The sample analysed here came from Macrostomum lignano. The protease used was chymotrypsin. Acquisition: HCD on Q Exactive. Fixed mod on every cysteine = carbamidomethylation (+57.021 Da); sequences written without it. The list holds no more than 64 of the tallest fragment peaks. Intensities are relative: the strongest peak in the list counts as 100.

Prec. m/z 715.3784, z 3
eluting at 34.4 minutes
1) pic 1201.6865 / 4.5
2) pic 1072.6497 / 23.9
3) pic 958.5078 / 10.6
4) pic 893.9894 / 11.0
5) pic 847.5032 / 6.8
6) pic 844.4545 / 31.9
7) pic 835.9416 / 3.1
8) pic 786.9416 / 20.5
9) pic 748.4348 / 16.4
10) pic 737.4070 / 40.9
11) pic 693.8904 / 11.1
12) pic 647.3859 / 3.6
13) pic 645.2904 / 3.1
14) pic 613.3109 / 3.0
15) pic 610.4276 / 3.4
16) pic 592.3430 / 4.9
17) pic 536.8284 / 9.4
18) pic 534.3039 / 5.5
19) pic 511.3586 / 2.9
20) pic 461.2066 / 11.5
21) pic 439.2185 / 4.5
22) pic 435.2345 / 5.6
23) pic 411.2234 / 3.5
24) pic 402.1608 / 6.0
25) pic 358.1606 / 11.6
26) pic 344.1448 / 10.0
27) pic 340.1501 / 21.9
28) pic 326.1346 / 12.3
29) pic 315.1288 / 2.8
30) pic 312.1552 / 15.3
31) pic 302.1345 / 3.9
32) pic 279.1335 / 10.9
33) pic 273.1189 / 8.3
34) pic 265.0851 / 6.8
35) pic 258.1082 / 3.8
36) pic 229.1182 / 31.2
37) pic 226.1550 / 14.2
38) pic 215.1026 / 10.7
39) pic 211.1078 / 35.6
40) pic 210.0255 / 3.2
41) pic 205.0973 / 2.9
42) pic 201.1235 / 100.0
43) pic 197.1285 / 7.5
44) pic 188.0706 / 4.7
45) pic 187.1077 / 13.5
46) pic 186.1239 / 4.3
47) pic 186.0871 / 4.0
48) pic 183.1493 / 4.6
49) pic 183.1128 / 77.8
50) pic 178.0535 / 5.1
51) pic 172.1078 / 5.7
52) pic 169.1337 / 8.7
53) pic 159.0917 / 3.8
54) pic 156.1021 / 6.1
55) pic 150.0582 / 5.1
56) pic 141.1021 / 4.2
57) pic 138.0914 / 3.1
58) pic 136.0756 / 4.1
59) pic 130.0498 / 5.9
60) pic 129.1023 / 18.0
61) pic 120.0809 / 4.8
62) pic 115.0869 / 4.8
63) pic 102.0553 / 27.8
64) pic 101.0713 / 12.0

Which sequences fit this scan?
1) EVEVDVSGQEPKVTIVRPY (99%)

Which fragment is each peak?
imm. Q: 101.0713
a1: 102.0553
imm. Y: 136.0756
internal-GQ: 186.0871
internal-VS: 187.1077
a2: 201.1235
b2-H2O: 211.1078
internal-VD: 215.1026
internal-PK: 226.1550
b2: 229.1182
internal-QE: 258.1082
internal-SGQ: 273.1189
y2: 279.1335
internal-DVS: 302.1345
internal-GQE: 315.1288
internal-EVD-H2O: 326.1346
b3-H2O: 340.1501
internal-EVD: 344.1448
b3: 358.1606
internal-SGQE: 402.1608
y3: 435.2345
b4-H2O: 439.2185
y4: 534.3039
y9 2+: 536.8284
y10-H2O 2+: 592.3430
y5: 647.3859
y12 2+: 693.8904
y13 2+: 737.4070
y6: 748.4348
y14 2+: 786.9416
y15-NH3 2+: 835.9416
y15 2+: 844.4545
y7: 847.5032
y16 2+: 893.9894
y17 2+: 958.5078
y9: 1072.6497
y10: 1201.6865

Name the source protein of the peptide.
VWFD domain-containing protein (A0A1I8H5S9), residues 2349 to 2367 (shared; other genes: 3).